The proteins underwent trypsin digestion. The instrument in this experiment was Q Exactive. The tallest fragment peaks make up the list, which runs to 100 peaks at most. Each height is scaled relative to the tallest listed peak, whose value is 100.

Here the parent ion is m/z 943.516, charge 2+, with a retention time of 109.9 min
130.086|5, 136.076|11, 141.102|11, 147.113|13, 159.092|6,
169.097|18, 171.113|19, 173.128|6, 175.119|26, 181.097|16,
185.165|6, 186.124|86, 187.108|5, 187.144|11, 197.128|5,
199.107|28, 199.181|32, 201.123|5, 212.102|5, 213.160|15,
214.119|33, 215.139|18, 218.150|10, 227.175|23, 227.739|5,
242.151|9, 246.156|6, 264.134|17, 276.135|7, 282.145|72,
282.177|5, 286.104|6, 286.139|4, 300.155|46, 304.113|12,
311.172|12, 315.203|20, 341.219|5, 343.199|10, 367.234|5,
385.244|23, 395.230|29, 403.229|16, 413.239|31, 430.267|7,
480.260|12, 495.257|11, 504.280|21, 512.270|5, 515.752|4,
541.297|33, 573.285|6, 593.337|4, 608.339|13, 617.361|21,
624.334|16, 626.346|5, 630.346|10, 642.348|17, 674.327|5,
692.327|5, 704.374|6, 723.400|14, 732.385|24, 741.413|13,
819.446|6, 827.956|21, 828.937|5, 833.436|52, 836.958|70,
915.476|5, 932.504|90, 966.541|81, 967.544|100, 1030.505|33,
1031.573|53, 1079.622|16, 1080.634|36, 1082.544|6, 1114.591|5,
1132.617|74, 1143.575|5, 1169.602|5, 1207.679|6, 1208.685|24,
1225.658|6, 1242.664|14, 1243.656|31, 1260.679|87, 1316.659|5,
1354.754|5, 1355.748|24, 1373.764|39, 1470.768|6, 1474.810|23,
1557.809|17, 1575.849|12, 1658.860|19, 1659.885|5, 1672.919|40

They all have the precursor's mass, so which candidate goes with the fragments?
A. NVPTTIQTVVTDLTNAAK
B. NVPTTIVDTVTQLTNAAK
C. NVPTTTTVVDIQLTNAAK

Final answer: A, NVPTTIQTVVTDLTNAAK.

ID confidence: very high
Peak annotations: 130.086 is y1-17; 147.113 is y1; 171.113 is internal PT-28; 181.097 is internal PT-18; 186.124 is a2; 187.144 is internal TI-28; 197.128 is internal VP; 199.107 is internal PT; 201.123 is y2-17; 214.119 is b2; 215.139 is internal TI; 218.150 is y2; 242.151 is internal IQ; 282.145 is internal PTT-18; 300.155 is internal PTT; 311.172 is b3; 343.199 is internal TIQ; 403.229 is y4; 413.239 is internal PTTI; 495.257 is b5-18; 504.280 is y5; 541.297 is internal PTTIQ; 608.339 is b6-18; 617.361 is y6; 626.346 is b6; 642.348 is internal PTTIQT; 732.385 is y7; 827.956 is y16-18^2; 833.436 is y8; 836.958 is y16^2; 915.476 is y9-17; 932.504 is y9; 1031.573 is y10; 1132.617 is y11; 1242.664 is y12-18; 1243.656 is y12-17; 1260.679 is y12; 1355.748 is y13-18; 1373.764 is y13; 1474.810 is y14; 1575.849 is y15; 1672.919 is y16